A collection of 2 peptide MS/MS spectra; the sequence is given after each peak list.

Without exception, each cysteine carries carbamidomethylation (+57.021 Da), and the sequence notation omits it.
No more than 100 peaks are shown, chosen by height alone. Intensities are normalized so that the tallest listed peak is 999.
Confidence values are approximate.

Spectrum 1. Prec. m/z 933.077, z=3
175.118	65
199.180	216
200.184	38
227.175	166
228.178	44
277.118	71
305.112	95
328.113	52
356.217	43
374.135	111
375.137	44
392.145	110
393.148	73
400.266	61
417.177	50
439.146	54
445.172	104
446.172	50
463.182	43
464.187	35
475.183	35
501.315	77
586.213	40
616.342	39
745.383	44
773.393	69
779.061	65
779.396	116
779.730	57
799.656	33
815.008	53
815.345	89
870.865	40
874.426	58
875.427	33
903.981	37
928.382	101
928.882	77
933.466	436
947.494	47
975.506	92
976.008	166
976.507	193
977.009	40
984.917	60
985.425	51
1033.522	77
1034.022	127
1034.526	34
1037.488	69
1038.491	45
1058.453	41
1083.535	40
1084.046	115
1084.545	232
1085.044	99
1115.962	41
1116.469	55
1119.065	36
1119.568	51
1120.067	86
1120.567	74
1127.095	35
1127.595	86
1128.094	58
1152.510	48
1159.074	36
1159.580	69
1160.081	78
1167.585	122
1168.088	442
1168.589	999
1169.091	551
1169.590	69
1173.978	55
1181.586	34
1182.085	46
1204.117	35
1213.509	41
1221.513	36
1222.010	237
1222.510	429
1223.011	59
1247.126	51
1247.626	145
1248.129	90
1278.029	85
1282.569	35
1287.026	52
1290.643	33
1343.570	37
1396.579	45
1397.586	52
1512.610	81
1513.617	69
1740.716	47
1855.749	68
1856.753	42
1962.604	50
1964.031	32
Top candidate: ILEPDDFLDDLDDEDYEEDTPKR - very likely, 90%
Identified fragments:
175.118,y1
199.180,a2
200.184,a2 M+1
227.175,b2
228.178,b2 M+1
356.217,b3
400.266,y3
501.315,y4
616.342,y5
745.383,y6
874.426,y7
875.427,y7 M+1
1037.488,y8
1038.491,y8 M+1
1152.510,y9
1221.513,y20++
1396.579,y11
1397.586,y11 M+1

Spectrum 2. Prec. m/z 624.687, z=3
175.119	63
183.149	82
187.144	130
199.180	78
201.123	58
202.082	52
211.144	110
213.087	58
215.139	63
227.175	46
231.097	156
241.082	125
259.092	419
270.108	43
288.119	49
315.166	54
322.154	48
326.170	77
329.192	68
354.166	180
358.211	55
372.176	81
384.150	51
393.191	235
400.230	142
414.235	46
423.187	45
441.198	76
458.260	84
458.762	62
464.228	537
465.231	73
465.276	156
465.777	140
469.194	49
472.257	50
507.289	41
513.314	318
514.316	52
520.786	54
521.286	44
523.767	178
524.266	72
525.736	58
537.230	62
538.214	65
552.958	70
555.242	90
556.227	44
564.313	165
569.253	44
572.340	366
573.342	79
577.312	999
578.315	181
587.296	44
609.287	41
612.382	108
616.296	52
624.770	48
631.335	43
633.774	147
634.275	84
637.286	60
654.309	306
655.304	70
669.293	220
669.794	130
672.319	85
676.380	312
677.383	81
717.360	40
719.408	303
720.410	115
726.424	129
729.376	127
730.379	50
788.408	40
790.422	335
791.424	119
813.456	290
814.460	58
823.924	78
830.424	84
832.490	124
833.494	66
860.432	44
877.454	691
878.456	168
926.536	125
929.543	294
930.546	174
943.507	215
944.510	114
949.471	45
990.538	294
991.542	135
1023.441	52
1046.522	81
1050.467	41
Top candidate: TLKKDEDIPLFPVQTK - very likely, 90%
Identified fragments:
187.144,a2
215.139,b2
326.170,internal DIP
358.211,y3-H2O
458.260,y4-NH3
465.276,y8++
465.777,y8++ M+1
472.257,b8++
520.786,b9++
521.286,b9++ M+1
572.340,y5
573.342,y5 M+1
719.408,y6
720.410,y6 M+1
830.424,b7
832.490,y7
833.494,y7 M+1
929.543,y8
930.546,y8 M+1
943.507,b8
944.510,b8 M+1
Probably co-isolated: EELSNVLAAM(ox)R [z=2] - y1 175.119, b2 259.092, y2 322.154, b3 372.176, y3 393.191, y4 464.228, y5 577.312, b6 672.319, y6 676.380, y7 790.422, y8 877.454, y9 990.538

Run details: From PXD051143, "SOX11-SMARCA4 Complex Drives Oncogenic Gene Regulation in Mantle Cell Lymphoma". The sample derives from Homo sapiens. The sample: strain: JVM2; material: nuclear protein extract; genotype: BioID2-SOX11 fusion; treatment: doxycycline 0.1 ug/mL and biotin 50 uM; time: 24 h; extract: streptavidin pull-down of biotinylated proteins. For digestion, trypsin was used. Precursors were fragmented using HCD; instrument: Orbitrap Fusion Lumos.